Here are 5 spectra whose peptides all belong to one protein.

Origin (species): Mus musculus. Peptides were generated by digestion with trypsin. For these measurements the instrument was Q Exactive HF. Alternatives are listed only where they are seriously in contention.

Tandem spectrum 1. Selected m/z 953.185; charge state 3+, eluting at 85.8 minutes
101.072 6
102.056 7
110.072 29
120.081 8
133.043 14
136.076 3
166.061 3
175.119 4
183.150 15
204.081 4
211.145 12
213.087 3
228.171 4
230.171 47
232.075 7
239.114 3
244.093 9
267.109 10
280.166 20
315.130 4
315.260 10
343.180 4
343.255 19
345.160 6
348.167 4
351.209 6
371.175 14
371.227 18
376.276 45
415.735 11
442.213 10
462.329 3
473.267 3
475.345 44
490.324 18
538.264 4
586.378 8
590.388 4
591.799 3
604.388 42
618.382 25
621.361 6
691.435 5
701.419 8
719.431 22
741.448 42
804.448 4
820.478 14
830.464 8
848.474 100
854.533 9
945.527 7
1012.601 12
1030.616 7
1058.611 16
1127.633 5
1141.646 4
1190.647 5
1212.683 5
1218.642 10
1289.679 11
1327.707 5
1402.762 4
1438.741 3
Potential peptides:
1. (tmt)-LFQTEPLC(cam)AIQDAEGTIHEVK(tmt) (99%)
Marked peaks: 101.072 is imm. Q, 102.056 is imm. E, 110.072 is imm. H, 120.081 is imm. F, 133.043 is imm. C(cam), 183.150 is internal-PL-CO, 204.081 is internal-C(cam)A-CO, 211.145 is internal-PL, 230.171 is whole tag, 232.075 is internal-C(cam)A, 239.114 is internal-HE-CO, 244.093 is internal-QD, 267.109 is internal-HE, 315.130 is internal-QDA, 315.260 is a1, 343.255 is b1, 345.160 is internal-LC(cam)A, 371.175 is internal-PLC(cam), 371.227 is y4^2, 376.276 is y1, 442.213 is internal-PLC(cam)A, 462.329 is a2, 475.345 is y2, 490.324 is b2, 586.378 is y3-H2O, 590.388 is a3, 604.388 is y3, 618.382 is b3, 691.435 is a4, 701.419 is b4-H2O, 719.431 is b4, 741.448 is y4, 820.478 is a5, 830.464 is b5-H2O, 848.474 is b5, 854.533 is y5, 945.527 is b6, 1012.601 is y7, 1030.616 is a7, 1058.611 is b7, 1141.646 is y8, 1190.647 is a8, 1212.683 is y9, 1218.642 is b8, 1289.679 is b9, 1327.707 is y10, 1402.762 is b10, 1438.741 is y11-NH3

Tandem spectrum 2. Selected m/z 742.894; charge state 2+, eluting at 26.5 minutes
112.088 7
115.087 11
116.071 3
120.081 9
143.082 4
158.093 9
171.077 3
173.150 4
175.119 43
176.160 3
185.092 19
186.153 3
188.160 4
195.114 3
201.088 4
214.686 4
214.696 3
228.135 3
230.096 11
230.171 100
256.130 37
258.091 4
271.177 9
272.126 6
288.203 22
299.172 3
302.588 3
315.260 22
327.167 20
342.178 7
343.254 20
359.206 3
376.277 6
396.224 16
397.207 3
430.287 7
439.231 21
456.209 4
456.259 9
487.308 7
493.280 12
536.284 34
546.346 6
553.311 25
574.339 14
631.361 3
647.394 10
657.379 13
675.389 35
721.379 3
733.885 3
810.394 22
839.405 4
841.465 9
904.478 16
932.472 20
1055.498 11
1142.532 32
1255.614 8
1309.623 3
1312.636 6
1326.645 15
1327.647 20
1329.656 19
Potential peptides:
1. (tmt)-ISGSTPC(cam)PPPSR (99%)
Marked peaks: 112.088 is imm. R-NH3, 158.093 is y1-NH3, 175.119 is y1, 185.092 is internal-PS, 195.114 is internal-PP, 230.096 is internal-PC(cam)-CO, 230.171 is whole tag, 258.091 is internal-PC(cam), 315.260 is a1, 342.178 is y3-NH3, 343.254 is b1, 359.206 is y3, 430.287 is b2, 439.231 is y4-NH3, 456.259 is y4, 487.308 is b3, 536.284 is y5-NH3, 546.346 is a4, 553.311 is y5, 574.339 is b4, 647.394 is a5, 657.379 is b5-H2O, 675.389 is b5, 733.885 is precursor-H2O^2, 810.394 is y7, 904.478 is a7, 932.472 is b7, 1055.498 is y10, 1142.532 is y11

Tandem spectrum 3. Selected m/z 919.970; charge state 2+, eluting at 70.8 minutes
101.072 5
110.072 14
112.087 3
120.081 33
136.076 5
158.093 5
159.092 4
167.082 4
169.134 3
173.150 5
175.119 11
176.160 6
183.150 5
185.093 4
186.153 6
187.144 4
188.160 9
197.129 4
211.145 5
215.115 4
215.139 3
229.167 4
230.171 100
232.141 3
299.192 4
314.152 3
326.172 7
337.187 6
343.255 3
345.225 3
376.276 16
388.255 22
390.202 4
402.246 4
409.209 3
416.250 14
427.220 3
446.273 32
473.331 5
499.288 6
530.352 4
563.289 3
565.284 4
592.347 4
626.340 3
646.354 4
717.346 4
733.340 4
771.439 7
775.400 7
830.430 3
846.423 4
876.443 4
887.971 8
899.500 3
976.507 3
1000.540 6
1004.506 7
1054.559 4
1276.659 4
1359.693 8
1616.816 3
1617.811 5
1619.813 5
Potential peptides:
1. (tmt)-WM(ox)FETQPLDTLGR (99%)
Marked peaks: 101.072 is imm. Q, 112.087 is imm. R-NH3, 120.081 is imm. F, 158.093 is y1-NH3, 159.092 is imm. W, 175.119 is y1, 215.115 is y2-NH3, 230.171 is whole tag, 232.141 is y2, 326.172 is internal-PLD, 345.225 is y3, 388.255 is a1, 416.250 is b1, 427.220 is internal-PLDT, 446.273 is y4, 499.288 is b2-CH4SO, 563.289 is b2, 646.354 is b3-CH4SO, 771.439 is y7, 775.400 is b4-CH4SO, 876.443 is b5-CH4SO, 887.971 is precursor-CH4SO^2, 899.500 is y8, 1000.540 is y9, 1004.506 is b6-CH4SO, 1276.659 is y11, 1359.693 is y12-CH4SO

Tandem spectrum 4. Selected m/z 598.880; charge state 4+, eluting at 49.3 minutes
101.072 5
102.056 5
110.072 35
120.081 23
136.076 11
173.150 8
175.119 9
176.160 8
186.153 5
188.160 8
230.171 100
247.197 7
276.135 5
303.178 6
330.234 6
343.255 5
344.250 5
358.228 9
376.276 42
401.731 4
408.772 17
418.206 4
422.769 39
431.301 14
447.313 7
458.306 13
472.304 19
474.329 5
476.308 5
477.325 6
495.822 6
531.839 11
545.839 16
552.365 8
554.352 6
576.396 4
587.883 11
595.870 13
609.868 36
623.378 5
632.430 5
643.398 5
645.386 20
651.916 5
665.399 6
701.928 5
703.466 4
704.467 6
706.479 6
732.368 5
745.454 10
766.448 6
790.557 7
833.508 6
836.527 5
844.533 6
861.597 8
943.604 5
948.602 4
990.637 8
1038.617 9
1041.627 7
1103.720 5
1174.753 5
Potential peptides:
1. (tmt)-QK(tmt)EVFQALEAGK(tmt)K(tmt) (90%)
Marked peaks: 101.072 is imm. Q, 102.056 is imm. E, 120.081 is imm. F, 230.171 is whole tag, 276.135 is internal-FQ, 330.234 is a1, 358.228 is b1, 376.276 is y1, 422.769 is b3^2, 431.301 is y4^2, 472.304 is b4^2, 495.822 is y5^2, 545.839 is b5^2, 552.365 is y6^2, 587.883 is y7^2, 609.868 is b6^2, 643.398 is y8-NH3^2, 645.386 is b7^2, 651.916 is y8^2, 701.928 is b8^2, 766.448 is b9^2, 790.557 is y3, 844.533 is b3, 861.597 is y4, 943.604 is b4, 990.637 is y5, 1103.720 is y6, 1174.753 is y7

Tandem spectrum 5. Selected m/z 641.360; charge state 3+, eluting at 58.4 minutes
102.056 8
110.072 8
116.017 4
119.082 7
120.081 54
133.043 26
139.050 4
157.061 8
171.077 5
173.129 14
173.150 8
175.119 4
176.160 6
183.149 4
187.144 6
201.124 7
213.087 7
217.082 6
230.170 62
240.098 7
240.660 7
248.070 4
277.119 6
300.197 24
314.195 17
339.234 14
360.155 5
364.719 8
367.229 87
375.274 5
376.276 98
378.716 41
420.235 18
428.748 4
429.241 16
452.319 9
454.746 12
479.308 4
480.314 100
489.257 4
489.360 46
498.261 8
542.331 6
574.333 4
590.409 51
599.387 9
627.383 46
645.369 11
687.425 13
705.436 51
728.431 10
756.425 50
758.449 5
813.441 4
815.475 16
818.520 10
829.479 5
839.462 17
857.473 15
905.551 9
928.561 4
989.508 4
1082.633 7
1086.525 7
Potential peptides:
1. (tmt)-HLFETC(cam)SLDTLK(tmt) (90%)
Marked peaks: 102.056 is imm. E, 110.072 is imm. H, 120.081 is imm. F, 133.043 is imm. C(cam), 173.129 is internal-SL-CO, 201.124 is internal-SL, 217.082 is internal-DT, 230.170 is whole tag, 240.660 is b2^2, 248.070 is internal-C(cam)S, 277.119 is internal-FE, 314.195 is b3^2, 339.234 is a1, 367.229 is b1, 376.276 is y1, 378.716 is b4^2, 420.235 is b5-H2O^2, 429.241 is b5^2, 452.319 is a2, 480.314 is b2, 489.360 is y2, 590.409 is y3, 599.387 is a3, 627.383 is b3, 687.425 is y4-H2O, 705.436 is y4, 728.431 is a4, 756.425 is b4, 818.520 is y5, 829.479 is a5, 839.462 is b5-H2O, 857.473 is b5, 905.551 is y6, 1086.525 is b7-H2O

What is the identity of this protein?
Xin actin-binding repeat-containing protein 1 (Xirp1, O70373).

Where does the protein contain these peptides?
LFQTEPLCAIQDAEGTIHEVK (234-254), HLFETCSLDTLK (347-358), WMFETQPLDTLGR (518-530), QKEVFQALEAGKK (700-712), ISGSTPCPPPSR (991-1002).

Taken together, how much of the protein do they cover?
6%, that is 71 of 1129 residues.